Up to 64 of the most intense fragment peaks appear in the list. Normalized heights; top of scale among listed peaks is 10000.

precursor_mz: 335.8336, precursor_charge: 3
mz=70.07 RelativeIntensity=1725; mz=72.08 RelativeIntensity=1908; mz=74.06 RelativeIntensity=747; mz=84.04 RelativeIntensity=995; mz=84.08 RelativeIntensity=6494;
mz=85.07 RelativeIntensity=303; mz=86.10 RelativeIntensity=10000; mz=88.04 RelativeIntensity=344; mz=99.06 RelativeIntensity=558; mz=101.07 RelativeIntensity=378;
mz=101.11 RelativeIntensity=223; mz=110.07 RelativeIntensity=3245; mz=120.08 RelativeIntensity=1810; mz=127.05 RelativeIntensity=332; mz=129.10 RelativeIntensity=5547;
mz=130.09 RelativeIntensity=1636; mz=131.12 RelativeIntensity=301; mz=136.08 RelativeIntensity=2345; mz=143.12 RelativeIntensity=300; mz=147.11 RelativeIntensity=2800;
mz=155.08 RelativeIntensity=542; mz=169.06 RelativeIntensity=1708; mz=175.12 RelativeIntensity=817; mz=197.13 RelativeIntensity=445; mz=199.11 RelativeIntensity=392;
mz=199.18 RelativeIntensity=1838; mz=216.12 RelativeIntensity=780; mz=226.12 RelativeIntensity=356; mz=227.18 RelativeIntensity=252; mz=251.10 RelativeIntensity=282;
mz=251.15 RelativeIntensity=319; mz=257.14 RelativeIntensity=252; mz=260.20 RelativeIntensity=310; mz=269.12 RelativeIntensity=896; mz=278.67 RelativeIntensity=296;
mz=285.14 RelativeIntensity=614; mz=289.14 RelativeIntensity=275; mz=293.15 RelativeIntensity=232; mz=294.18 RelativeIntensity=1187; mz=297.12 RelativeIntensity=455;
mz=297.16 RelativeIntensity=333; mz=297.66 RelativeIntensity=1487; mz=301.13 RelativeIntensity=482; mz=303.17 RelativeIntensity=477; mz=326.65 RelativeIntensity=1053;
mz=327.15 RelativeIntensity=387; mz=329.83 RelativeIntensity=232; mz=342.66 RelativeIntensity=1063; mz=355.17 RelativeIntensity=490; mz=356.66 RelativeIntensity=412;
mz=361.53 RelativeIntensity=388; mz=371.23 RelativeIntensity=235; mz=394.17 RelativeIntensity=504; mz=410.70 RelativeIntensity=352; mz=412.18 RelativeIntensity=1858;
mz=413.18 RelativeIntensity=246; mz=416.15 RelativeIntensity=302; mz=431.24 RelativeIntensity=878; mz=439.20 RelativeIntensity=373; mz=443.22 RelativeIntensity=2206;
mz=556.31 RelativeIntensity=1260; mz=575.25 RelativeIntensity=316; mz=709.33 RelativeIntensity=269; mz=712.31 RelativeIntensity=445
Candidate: AD(-18.01)KDYHFK - 90%
Formula: C47H64N12O13
Backbone bonds with an ion: 6 of 7
From protein: Nucleophosmin (NPM1, P06748)
Location: 25-32
Species: Homo sapiens
Order not shown by the fragments: A1-D2
Marked peaks: 147.11 is y1; 74.06 is y1^2; 294.18 is y2; 431.24 is y3; 216.12 is y3^2; 297.66 is y4^2; 709.33 is y5; 355.17 is y5^2; 169.06 is b2; 297.16 is b3; 412.18 is b4; 575.25 is b5; 712.31 is b6; 356.66 is b6^2; 129.10 is y1-H2O; 130.09 is y1-NH3; 289.14 is y4-NH3^2; 410.70 is y6-NH3^2; 394.17 is b4-H2O; 329.83 is parent-H2O^3; 84.08 is immonium K-NH3; 88.04 is immonium D; 101.11 is immonium K; 110.07 is immonium H; 120.08 is immonium F; 136.08 is immonium Y

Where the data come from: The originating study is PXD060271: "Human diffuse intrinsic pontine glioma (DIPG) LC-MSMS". Sample source (organism): Homo sapiens. Digested with trypsin. Precursors were fragmented using HCD; instrument: Q Exactive HF.